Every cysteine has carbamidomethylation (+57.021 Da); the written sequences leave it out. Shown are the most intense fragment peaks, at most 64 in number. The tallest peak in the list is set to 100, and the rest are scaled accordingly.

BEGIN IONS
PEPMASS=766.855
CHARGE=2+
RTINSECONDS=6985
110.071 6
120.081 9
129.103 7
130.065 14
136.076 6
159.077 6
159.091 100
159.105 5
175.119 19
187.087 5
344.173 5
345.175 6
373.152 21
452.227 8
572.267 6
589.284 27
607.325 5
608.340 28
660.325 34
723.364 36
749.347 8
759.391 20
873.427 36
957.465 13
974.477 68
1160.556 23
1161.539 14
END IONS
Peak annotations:
* 110.071 = Imm-H
* 136.076 = Imm-Y
* 159.077 = a2
* 159.091 = Imm-W
* 175.119 = y1
* 373.152 = b3
* 452.227 = y3
* 572.267 = y4-NH3
* 589.284 = y4
* 660.325 = y5
* 759.391 = y6
* 873.427 = y7
* 957.465 = y8-NH3
* 974.477 = y8
* 1160.556 = y9
Best candidate: ADWWTNVAHYNR
Match probability: 99%
Matched intensity: 73%
Bonds covered: 8 of 11
Neutral mass: 1531.695 Da
Order not shown by the fragments: A1-W3, Y10-N11

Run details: Proteins were digested with trypsin. What were the spectra measured on? Q Exactive.